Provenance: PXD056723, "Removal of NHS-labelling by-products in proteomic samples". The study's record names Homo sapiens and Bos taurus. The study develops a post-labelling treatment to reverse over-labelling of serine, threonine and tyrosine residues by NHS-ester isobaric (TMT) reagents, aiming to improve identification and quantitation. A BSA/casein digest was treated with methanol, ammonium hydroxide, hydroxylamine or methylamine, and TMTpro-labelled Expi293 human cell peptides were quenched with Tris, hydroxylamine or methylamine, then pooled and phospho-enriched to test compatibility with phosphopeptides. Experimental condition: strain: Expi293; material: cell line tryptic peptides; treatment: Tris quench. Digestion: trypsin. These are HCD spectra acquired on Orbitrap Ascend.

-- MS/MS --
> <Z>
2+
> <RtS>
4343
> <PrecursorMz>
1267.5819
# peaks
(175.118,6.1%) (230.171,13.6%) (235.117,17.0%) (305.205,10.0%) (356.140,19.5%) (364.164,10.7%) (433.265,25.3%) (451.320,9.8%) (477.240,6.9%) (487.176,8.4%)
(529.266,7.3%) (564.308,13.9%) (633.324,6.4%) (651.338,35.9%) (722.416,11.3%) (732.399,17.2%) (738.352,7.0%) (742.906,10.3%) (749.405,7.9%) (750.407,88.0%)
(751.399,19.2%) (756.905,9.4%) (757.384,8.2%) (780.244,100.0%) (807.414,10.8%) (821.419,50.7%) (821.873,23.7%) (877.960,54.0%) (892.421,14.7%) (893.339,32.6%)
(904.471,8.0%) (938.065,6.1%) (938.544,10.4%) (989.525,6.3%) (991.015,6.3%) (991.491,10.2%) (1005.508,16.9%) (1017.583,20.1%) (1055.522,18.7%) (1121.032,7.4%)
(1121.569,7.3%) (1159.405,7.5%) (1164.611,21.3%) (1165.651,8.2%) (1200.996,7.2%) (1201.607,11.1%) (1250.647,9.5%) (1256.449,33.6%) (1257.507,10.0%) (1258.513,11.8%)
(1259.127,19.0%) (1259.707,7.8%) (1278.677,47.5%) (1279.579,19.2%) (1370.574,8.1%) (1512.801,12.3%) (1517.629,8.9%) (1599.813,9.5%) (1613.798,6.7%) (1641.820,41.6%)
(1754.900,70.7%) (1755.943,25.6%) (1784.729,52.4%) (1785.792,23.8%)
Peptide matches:
* (tmtpro)-QMSVPGIFNPHEIPEEMC(cam)D, probability 0.99
Mods: a TMTpro tag on the N-terminus and carbamidomethylation on C18 | Calculated mass: 2533.1612 Da | Taxon: Homo sapiens | Precursor neutral mass: 2533.149 Da | Order taken from the database: P5-G6, P10-H11, P14-E15, C18-D19
Annotation:
| m/z | ion |
|---|---|
| 235.117 | internal-PH |
| 356.140 | internal-PEE |
| 433.265 | b1 |
| 477.240 | internal-PHEI |
| 564.308 | b2 |
| 633.324 | b3-H2O |
| 651.338 | b3 |
| 722.416 | a4 |
| 732.399 | b4-H2O |
| 750.407 | b4 |
| 756.905 | b11²⁺ |
| 780.244 | y6 |
| 821.419 | b12²⁺ |
| 877.960 | b13²⁺ |
| 893.339 | y7 |
| 904.471 | b6 |
| 991.015 | b15²⁺ |
| 1017.583 | b7 |
| 1055.522 | b16²⁺ |
| 1121.032 | b17²⁺ |
| 1164.611 | b8 |
| 1278.677 | b9 |
| 1512.801 | b11 |
| 1517.629 | y12 |
| 1641.820 | b12 |
| 1754.900 | b13 |
| 1784.729 | y15 |